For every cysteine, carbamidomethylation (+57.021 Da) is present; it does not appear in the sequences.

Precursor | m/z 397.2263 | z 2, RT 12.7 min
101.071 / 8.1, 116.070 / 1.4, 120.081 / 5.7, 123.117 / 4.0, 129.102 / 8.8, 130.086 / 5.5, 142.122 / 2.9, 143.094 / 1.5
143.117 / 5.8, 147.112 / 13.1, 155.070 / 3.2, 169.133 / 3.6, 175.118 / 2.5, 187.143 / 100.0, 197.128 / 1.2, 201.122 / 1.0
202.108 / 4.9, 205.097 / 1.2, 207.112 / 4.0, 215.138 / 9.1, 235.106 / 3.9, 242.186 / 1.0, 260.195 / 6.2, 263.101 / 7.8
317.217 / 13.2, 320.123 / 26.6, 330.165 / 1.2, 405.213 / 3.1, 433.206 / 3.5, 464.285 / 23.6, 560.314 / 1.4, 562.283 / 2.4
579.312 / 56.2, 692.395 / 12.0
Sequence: TLDFGLK
Confidence: secure
Not ruled out: none found
Mods: none
Molecular formula: C37H60N8O11
Calculated mass: 792.4382 Da
Mass error: -0.1 ppm
Matched intensity: 86%
Measured neutral mass: 792.438 Da
Order not fixed by the main ion series: none
Peak annotations:
| m/z | ion |
|---|---|
| 120.081 | Imm-F |
| 129.102 | y1-18 |
| 130.086 | y1-17 |
| 147.112 | y1 |
| 187.143 | a2 |
| 197.128 | b2-18 |
| 205.097 | internal-FG |
| 215.138 | b2 |
| 235.106 | internal-DF-28 |
| 242.186 | y2-18 |
| 260.195 | y2 |
| 263.101 | internal-DF |
| 317.217 | y3 |
| 320.123 | internal-DFG |
| 330.165 | b3 |
| 433.206 | internal-LDFG |
| 464.285 | y4 |
| 562.283 | y5-17 |
| 579.312 | y5 |
| 692.395 | y6 |

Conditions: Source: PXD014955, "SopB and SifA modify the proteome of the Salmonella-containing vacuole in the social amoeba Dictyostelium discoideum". The study covers Dictyostelium discoideum and Salmonella enterica subsp. enterica serovar Typhimurium str. 14028S. Recorded for this sample: fraction: gel slice 2. The peptides result from digestion with trypsin. The peptide ions were fragmented by HCD; the mass spectrometer was Q Exactive.